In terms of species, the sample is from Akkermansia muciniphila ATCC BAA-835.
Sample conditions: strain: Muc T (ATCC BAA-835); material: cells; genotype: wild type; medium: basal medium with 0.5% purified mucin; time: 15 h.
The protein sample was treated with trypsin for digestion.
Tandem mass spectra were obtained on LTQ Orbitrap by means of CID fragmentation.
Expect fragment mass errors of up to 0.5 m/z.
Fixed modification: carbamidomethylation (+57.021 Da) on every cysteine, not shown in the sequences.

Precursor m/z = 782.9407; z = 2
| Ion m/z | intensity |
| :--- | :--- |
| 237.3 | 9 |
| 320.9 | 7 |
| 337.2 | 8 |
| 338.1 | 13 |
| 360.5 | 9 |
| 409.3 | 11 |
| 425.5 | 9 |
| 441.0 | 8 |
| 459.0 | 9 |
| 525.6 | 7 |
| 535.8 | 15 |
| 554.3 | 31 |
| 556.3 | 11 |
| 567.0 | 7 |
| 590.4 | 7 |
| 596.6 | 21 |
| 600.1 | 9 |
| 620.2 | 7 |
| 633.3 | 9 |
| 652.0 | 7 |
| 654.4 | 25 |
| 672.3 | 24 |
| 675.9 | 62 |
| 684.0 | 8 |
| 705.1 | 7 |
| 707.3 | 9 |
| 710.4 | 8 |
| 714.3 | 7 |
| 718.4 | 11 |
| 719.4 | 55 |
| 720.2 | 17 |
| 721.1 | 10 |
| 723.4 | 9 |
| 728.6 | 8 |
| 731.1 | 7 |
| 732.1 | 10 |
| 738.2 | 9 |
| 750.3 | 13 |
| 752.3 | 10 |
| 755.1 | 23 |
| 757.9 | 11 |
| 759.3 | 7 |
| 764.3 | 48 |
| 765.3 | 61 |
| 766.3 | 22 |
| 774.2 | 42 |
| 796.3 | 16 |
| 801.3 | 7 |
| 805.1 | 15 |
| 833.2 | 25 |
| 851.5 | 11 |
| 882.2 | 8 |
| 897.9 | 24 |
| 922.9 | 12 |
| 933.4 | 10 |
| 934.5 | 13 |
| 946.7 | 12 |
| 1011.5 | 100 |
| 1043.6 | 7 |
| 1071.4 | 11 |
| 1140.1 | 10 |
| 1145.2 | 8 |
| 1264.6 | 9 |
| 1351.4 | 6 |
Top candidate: LTPEIPLSPSINGAR
Assignment confidence: fairly confident, 90%
Theoretical neutral mass: 1563.8621 Da
Mass error: +3.1 ppm
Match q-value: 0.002
Protein match: Alpha-galactosidase (Amuc_1187, B2URC7)
Location: 37-51
Taxon: Akkermansia muciniphila
Observed mass: 1563.867 Da
Order taken from the database: L1-T2, P3-E4, P6-L7, P9-R15
What each peak is: 441.0 = b4, 554.3 = b5, 633.3 = b6-H2O, 675.9 = y13²⁺, 714.3 = y7, 764.3 = b7, 774.2 = parent-H2O²⁺, 801.3 = y8, 851.5 = b8, 1011.5 = y10